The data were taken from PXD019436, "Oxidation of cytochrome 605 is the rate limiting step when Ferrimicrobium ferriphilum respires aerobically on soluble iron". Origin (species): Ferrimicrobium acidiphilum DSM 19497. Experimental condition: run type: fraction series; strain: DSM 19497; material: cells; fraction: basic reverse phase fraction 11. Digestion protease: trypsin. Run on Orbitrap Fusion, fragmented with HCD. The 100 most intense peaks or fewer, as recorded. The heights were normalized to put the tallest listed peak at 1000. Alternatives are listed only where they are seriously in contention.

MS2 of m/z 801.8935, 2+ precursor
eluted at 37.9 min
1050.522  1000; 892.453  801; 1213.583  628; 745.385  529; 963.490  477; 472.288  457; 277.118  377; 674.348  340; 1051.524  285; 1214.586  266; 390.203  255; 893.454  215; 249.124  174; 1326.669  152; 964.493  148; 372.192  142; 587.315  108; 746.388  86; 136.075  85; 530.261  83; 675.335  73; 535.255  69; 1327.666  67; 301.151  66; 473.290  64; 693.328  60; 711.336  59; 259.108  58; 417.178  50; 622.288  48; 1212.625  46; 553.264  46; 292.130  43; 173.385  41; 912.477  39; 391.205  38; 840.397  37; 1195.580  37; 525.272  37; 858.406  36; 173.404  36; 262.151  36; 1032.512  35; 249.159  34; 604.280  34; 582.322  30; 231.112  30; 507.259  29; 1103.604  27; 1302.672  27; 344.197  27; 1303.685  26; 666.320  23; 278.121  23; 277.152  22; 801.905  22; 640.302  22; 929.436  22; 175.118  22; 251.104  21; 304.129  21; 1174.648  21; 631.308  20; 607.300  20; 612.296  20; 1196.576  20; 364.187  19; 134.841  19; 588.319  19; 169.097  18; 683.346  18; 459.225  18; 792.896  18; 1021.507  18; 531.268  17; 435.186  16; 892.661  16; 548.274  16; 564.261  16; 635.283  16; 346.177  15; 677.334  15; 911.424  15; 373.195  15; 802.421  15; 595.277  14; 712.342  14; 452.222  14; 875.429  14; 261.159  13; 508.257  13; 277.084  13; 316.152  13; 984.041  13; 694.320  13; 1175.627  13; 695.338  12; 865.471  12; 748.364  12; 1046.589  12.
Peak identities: y1 +R at 175.12 | y2 +S at 262.15 | y4 +PI at 472.29 | y5 +D at 587.32 | y6 +S at 674.35 | y7 +A at 745.39 | y8 +F at 892.45 | y9 +A at 963.49 | y10 +S at 1050.52 | y11 +Y at 1213.58 | y11 2+ at 607.30 | y12 +L at 1326.67 | b2 +EF at 277.12 | b3 +L at 390.20 | b4 +Y at 553.26 | b5 +S at 640.30 | b6 +A at 711.34 | b7 +F at 858.41 | b8 +A at 929.44 | y7-H2O 2+ at 364.19 | y8-NH3 at 875.43 | y10-H2O at 1032.51 | y11-H2O at 1195.58 | b2-H2O at 259.11 | b3-H2O at 372.19 | b4-H2O at 535.26 | b5-H2O at 622.29 | b6-H2O at 693.33 | b7-H2O at 840.40 | b8-H2O at 911.42 | a2 at 249.12 | a4 at 525.27 | p-H2O 2+ at 792.90 | int(LY-CO) at 249.16 | int(YS) at 251.10 | int(FL) at 261.16 | int(LY) at 277.15 | immonium Y at 136.08 | b2 M+1 at 278.12 | b3-H2O M+1 at 373.20 | b3 M+1 at 391.21 | y4 M+1 at 473.29 | y5 M+1 at 588.32 | b6 M+1 at 712.34 | y7 M+1 at 746.39 | y8 M+1 at 893.45 | y9 M+1 at 964.49 | y10 M+1 at 1051.52 | y11-H2O M+1 at 1196.58 | y11 M+1 at 1214.59 | y12 M+1 at 1327.67
Best match: EFLYSAFASDPISR
Probability correct: 99%
Modified residues: none
Explained intensity: 86%
Backbone bonds with an ion: 11 of 13
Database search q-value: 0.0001
Order not fixed by the main ion series: E1-F2, P11-I12